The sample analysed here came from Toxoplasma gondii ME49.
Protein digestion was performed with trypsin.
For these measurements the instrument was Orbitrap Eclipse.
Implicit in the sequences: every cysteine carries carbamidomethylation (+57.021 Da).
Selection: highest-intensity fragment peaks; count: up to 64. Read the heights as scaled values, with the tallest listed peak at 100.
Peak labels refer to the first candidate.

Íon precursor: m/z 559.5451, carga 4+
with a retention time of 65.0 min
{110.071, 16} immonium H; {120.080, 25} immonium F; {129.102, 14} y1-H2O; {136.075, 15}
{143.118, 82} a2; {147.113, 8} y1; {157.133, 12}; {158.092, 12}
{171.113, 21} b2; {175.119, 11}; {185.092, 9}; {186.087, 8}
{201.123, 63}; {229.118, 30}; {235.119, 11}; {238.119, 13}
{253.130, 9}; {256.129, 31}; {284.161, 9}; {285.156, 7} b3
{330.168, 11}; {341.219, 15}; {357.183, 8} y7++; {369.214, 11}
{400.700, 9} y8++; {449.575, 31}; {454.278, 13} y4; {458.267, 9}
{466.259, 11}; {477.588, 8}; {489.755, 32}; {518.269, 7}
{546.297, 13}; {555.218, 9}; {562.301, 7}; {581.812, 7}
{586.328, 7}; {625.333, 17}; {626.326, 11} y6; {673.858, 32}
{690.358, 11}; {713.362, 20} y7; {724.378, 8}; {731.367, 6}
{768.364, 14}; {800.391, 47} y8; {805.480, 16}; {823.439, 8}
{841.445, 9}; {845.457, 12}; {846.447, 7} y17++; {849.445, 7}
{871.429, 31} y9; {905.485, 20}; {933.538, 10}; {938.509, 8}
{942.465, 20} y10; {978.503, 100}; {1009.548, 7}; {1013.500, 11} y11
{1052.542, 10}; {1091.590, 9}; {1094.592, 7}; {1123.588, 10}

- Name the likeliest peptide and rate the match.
  1. GINASTPHALLFAAASSGDHAVK (99%)